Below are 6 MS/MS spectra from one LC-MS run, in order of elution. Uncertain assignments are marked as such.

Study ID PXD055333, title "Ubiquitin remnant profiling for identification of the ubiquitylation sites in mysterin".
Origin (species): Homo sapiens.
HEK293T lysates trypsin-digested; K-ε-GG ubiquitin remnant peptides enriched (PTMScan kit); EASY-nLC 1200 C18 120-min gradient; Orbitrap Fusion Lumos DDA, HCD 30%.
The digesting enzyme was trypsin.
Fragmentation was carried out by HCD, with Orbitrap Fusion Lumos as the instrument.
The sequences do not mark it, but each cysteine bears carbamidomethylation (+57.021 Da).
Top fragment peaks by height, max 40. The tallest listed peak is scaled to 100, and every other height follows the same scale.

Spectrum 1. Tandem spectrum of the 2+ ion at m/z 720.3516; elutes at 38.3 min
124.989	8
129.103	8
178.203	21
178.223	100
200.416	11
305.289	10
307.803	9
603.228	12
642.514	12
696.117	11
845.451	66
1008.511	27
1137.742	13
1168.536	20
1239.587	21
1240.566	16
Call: TVACYPEK(+114.04)TTR
Probability: 90%
Cleavages seen: 4 of 10
Neutral mass: 1438.689 Da
Ion assignments: 845.451 = y6, 1008.511 = y7, 1239.587 = y9, 1168.536 = y8

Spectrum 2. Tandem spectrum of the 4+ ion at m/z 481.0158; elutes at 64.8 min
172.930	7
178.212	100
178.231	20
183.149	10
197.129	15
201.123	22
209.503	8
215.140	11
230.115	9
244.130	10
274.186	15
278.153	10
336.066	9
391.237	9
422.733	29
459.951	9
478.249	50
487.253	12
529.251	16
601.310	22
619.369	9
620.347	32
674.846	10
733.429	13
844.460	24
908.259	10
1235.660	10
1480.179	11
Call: KATEGK(+114.04)TSLSALTQLMK
Probability: 80%
Next best: K(+114.04)ATEGKTSLSALTQLMK (confidence 10%)
Neutral mass: 1920.034 Da
Ion assignments under the best match: 620.347 = y5, 733.429 = y6, 487.253 = b5, 244.130 = b5^2, 278.153 = y2, 391.237 = y3

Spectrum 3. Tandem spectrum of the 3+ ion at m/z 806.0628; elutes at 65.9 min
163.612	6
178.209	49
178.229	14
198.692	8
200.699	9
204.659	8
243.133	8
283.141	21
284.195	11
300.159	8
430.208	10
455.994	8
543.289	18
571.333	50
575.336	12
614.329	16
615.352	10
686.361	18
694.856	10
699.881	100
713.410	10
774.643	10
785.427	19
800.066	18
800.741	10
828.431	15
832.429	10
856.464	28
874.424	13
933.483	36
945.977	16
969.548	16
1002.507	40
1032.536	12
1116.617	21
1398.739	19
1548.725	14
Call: GILEGAGAGAAGGSDAEVTAADWK(+114.04)K
Probability: 85%
Next best: GILEGAGAGAAGGSDAEVTAADWKK(+114.04) (confidence 5%)
Cleavages seen: 7 of 24
Neutral mass: 2415.167 Da
Ion assignments under the best match: 933.483 = y7, 800.066 = precursor-H2O^3, 1548.725 = y14, 874.424 = y17^2, 575.336 = y3, 1032.536 = y8, 284.195 = b3, 832.429 = y6

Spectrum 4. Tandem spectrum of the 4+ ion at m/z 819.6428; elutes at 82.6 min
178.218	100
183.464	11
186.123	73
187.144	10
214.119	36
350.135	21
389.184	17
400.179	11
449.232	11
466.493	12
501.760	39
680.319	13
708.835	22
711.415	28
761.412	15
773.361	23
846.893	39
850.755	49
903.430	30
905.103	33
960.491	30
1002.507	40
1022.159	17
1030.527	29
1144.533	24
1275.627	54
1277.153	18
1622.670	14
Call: NVADYYPEYK(+114.04)LLFEGAGSNPGDKTLEDR
Probability: 90%
Cleavages seen: 11 of 27
Neutral mass: 3274.542 Da
Ion assignments: 186.123 = a2, 1275.627 = y22^2, 850.755 = y22^3, 846.893 = y16^2, 214.119 = b2, 905.103 = y23^3, 903.430 = y17^2, 1030.527 = y9, 773.361 = y15^2, 708.835 = y14^2, 350.135 = internal ADY, 761.412 = y6, 680.319 = y13^2, 400.179 = b4

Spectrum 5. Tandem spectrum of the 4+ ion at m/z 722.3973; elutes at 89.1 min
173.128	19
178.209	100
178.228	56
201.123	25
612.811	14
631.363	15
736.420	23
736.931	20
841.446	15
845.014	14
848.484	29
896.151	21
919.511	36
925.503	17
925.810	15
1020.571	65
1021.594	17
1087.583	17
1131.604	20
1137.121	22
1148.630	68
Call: ISDSVLVDIKDTEPLIQTAK(+114.04)TTLGSK
Probability: 90%
Cleavages seen: 7 of 25
Neutral mass: 2885.560 Da
Ion assignments: 1148.630 = y10, 1020.571 = y9, 919.511 = y8, 848.484 = y7, 201.123 = b2, 736.420 = y13^2, 896.151 = y24^3, 1131.604 = y10-NH3, 173.128 = a2, 925.503 = b17-NH3^2, 631.363 = y11^2

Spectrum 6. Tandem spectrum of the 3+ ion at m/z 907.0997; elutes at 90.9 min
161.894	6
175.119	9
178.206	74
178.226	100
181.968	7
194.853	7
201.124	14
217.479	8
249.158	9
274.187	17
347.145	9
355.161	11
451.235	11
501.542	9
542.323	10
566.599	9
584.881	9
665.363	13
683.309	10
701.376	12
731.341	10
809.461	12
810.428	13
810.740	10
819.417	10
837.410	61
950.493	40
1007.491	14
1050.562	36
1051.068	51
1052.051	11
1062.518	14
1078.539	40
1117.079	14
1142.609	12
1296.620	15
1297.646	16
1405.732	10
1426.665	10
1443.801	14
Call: FPAGGK(+114.04)MSQYLESMQIGDTIEFR
Probability: 90%
Cleavages seen: 7 of 22
Neutral mass: 2718.277 Da
Ion assignments: 837.410 = y7, 1078.539 = y9, 950.493 = y8, 1296.620 = y11, 665.363 = y5, 451.235 = y3, 175.119 = y1